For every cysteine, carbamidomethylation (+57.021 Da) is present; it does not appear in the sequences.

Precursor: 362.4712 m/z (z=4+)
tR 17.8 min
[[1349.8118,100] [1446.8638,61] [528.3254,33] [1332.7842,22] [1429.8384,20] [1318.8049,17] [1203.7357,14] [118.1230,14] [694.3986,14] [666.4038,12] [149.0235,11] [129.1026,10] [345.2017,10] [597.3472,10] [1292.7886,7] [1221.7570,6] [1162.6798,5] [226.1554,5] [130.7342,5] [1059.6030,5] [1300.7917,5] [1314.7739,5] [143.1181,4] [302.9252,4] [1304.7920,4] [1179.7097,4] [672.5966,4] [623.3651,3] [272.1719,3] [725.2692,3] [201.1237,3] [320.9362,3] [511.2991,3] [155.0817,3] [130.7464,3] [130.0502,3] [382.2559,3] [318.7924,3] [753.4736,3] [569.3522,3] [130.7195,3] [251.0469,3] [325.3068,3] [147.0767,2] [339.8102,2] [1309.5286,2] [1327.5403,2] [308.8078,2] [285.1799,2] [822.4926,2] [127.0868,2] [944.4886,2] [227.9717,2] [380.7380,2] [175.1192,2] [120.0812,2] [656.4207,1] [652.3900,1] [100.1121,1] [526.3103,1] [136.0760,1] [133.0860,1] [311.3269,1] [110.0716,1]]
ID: PGLARQAPKPRKQ
How sure: 99%
Alternative assignments: -
Precursor error: -1.5 ppm; Share of listed intensity explained: 59%; Cleavages seen: 8 of 12; Source protein: Dermcidin (DCD, P81605); Location: 49-61; Protein's organism: Homo sapiens; Neutral mass: 1445.856 Da; Residues whose order the peaks leave open: A4-Q6, P10-K12
Fragment assignments: 127.09 -> a2; 130.05 -> y1-NH3; 147.08 -> y1; 155.08 -> b2; 226.16 -> int(PK); 382.26 -> int(KPR); 511.30 -> y4-NH3; 528.33 -> y4; 623.37 -> b6; 656.42 -> y5; 666.40 -> a7; 694.40 -> b7; 753.47 -> y6; 1162.68 -> y10-NH3; 1179.71 -> y10; 1292.79 -> y11; 1300.79 -> b12; 1332.78 -> y12-NH3; 1349.81 -> y12; 1446.86 -> p

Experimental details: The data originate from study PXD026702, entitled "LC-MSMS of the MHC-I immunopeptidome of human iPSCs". Species of origin: Homo sapiens. The sample: strain: Fibro-iPSC; material: cells; treatment: untreated; extract: MHC class I immunoprecipitation (W6/32). These peptides were analyzed without prior protease digestion. Instrument: Q Exactive HF.